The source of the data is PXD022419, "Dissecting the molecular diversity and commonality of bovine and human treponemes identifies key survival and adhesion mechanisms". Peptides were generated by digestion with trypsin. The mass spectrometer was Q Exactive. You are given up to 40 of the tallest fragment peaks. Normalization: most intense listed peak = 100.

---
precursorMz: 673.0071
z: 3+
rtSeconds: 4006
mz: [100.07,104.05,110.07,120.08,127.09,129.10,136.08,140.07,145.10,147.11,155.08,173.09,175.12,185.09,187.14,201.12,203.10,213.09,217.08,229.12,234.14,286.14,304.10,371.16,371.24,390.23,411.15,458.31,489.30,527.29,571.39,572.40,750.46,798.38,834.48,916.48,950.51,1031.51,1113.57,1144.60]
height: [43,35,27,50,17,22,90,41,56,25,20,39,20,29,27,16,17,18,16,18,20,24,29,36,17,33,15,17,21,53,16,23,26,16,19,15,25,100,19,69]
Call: ATLDGMANVLN[Deamidated]EFLHGVSK [probable, 90%]
Molecular formula: C88H141N23O29S | Theoretical neutral mass: 2015.9986 Da | Mass error: +0.4 ppm | Explained intensity: 53% | Cleavages seen: 8 of 18 | Order not fixed by the main ion series: A1-T2, L3-V9, E12-L14, G16-V17
Peaks accounted for: 104.05 -> immonium M; 110.07 -> immonium H; 120.08 -> immonium F; 129.10 -> y1-H2O; 145.10 -> a2; 147.11 -> y1; 155.08 -> b2-H2O; 173.09 -> b2; 201.12 -> int(LD-CO); 229.12 -> int(LD); 234.14 -> y2; 286.14 -> int(LDG); 304.10 -> int(DGM); 390.23 -> y4; 527.29 -> y5; 916.48 -> y8; 1031.51 -> y9; 1144.60 -> y10